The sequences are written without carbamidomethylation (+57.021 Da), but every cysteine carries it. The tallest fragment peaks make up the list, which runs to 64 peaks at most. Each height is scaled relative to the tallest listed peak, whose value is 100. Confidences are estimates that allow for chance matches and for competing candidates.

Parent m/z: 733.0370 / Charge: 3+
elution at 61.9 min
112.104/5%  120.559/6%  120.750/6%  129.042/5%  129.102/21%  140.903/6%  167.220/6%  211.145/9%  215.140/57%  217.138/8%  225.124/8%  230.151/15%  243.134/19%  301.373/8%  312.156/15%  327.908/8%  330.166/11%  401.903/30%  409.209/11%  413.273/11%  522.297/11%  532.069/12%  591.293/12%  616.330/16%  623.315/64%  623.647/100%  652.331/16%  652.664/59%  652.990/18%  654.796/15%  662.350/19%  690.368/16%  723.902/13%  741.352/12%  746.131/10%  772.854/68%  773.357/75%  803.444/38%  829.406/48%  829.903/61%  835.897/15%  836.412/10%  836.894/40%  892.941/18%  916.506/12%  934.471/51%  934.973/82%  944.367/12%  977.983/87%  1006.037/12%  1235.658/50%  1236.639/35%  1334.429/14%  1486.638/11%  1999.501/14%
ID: EISPLLSM(ox)EAMAFVTEERK, 0.50 or EISPLLSMEAM(ox)AFVTEERK, 0.40
Same sequence; the site is what is uncertain.
Protein: Short transient receptor potential channel 4-associated protein (TRPC4AP, Q8TEL6)
Position in protein: 100-118
Assignments under the best match: 129.102 -> y1-H2O; 215.140 -> a2; 225.124 -> b2-H2O; 243.134 -> b2; 312.156 -> b3-H2O; 330.166 -> b3; 409.209 -> b4-H2O; 522.297 -> b5-H2O; 591.293 -> y10++; 623.315 -> y16+++; 623.647 -> y16+++ M+1; 662.350 -> y5; 772.854 -> y13++; 773.357 -> y13++ M+1; 829.406 -> y14++; 829.903 -> y14++ M+1; 934.471 -> y16++; 934.973 -> y16++ M+1; 977.983 -> y17++

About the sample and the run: This sample is of Homo sapiens origin. The enzyme used for digestion was trypsin. Fragmentation technique: HCD.